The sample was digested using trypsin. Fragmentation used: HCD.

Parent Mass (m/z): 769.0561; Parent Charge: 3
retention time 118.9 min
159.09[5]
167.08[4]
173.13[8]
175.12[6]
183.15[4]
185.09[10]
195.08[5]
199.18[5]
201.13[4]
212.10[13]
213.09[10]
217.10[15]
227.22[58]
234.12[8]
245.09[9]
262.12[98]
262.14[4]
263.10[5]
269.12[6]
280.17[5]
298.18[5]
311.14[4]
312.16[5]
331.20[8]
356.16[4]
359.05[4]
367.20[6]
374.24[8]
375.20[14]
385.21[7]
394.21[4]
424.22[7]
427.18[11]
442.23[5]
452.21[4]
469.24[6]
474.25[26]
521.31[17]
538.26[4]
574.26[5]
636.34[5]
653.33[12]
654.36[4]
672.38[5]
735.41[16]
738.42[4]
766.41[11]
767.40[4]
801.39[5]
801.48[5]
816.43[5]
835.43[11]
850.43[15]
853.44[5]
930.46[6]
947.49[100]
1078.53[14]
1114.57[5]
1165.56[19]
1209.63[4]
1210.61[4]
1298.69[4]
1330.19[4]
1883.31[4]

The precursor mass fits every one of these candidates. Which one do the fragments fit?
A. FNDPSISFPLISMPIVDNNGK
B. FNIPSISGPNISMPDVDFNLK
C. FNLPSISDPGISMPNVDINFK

The answer is FNIPSISGPNISMPDVDFNLK, option B.

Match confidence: 0.99
Assigned peaks: 167.08 [int PS-H2O] | 173.13 [int SI-CO] | 185.09 [int PS] | 201.13 [int SI] | 212.10 [int PN] | 213.09 [int PD] | 234.12 [a2] | 245.09 [b2-NH3] | 262.12 [b2] | 263.10 [int DF] | 269.12 [int GPN] | 280.17 [int IPS-H2O] | 298.18 [int IPS] | 312.16 [int PDV] | 356.16 [int SGPN] | 374.24 [y3] | 375.20 [b3] | 385.21 [int PSIS] | 427.18 [int PDVD] | 442.23 [int PSISG] | 474.25 [y8++] | 521.31 [y4] | 574.26 [int PDVDF] | 636.34 [y5] | 654.36 [b6-H2O] | 672.38 [b6] | 735.41 [y6] | 816.43 [b8] | 850.43 [y7] | 930.46 [y8-NH3] | 947.49 [y8] | 1078.53 [y9] | 1165.56 [y10] | 1209.63 [b12-H2O] | 1210.61 [b12-NH3]